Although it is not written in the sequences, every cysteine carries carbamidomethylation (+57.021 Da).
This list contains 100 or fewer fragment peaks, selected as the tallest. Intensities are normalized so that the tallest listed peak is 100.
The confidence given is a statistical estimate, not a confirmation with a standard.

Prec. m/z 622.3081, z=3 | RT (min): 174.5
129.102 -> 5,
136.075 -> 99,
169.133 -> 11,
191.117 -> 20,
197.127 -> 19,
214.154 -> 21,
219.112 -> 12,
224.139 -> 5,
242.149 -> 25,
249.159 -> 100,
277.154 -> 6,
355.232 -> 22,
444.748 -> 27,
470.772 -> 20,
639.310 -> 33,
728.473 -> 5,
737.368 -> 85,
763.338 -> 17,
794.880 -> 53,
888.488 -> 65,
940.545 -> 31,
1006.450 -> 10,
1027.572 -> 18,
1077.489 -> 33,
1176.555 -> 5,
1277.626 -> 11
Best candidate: LYDPVTVADKAAEDAMR
Match confidence: 0.90
Could also be: -
Bonds covered: 7 of 16
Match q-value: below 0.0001
Source protein: Histidinol-phosphatase (PP_3157, Q88I44)
Protein positions: 43-59
Protein's organism: Pseudomonas putida
Stretches of unproven order: L1-Y2, P4-V5, D9-K10, A11-R17
Peak identities: {"y7": 763.338, "y9": 1006.450, "y10": 1077.489, "y11": 1176.555, "y12": 1277.626, "y12²⁺": 639.310, "y14²⁺": 737.368, "y15²⁺": 794.880, "b2": 277.154, "a2": 249.159, "int(PV-CO)": 169.133, "int(PV)": 197.127, "imm Y": 136.075}

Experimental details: The specimen is from Pseudomonas putida KT2440. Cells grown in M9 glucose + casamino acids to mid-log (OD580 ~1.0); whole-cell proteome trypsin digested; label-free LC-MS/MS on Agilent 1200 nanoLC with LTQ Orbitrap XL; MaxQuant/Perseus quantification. Proteins were proteolysed with trypsin. The mass spectrometer used for acquisition was LTQ Orbitrap XL.